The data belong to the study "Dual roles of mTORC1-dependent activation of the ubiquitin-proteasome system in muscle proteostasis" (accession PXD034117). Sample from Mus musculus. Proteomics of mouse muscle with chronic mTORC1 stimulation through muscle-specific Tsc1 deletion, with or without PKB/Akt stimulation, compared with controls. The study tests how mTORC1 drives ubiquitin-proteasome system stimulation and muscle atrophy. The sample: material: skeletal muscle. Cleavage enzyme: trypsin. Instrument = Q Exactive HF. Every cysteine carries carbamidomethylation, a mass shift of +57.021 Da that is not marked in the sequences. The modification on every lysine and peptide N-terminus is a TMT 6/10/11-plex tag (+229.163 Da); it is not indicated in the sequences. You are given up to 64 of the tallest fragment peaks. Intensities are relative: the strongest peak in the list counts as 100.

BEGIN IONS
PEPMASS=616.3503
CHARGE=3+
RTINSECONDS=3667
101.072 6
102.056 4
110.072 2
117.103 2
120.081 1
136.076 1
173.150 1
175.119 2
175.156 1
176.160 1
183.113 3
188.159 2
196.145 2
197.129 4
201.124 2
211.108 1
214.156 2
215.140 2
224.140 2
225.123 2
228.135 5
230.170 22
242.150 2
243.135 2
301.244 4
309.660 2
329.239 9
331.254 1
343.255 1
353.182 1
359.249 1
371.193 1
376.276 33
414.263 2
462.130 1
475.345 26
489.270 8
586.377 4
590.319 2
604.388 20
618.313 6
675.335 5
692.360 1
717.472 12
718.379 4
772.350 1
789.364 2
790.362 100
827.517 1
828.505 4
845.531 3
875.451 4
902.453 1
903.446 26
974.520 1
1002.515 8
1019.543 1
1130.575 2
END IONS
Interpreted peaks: 101.072 is imm Q, 102.056 is imm E, 214.156 is internal QL-CO, 215.140 is internal LE-CO, 225.123 is internal LE-H2O, 228.135 is internal VQ, 230.170 is whole tag, 242.150 is internal QL, 243.135 is internal LE, 301.244 is a1, 329.239 is b1, 353.182 is internal QLE-H2O, 359.249 is y1-NH3, 371.193 is internal QLE, 376.276 is y1, 414.263 is y5-H2O^2+, 462.130 is internal CEGD, 475.345 is y2, 489.270 is b2, 586.377 is y3-H2O, 590.319 is a3, 604.388 is y3, 618.313 is b3, 675.335 is b4, 717.472 is y4, 772.350 is b5-H2O, 790.362 is b5, 827.517 is y5-H2O, 828.505 is y5-NH3, 845.531 is y5, 875.451 is a6, 903.446 is b6, 974.520 is a7, 1002.515 is b7, 1130.575 is b8
Putative peptide: VCEGDIVQLEVK
Reliability: 99%
Theoretical neutral mass: 1846.0276 Da
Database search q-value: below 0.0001
Protein's organism: Mus musculus
Neutral mass: 1846.029 Da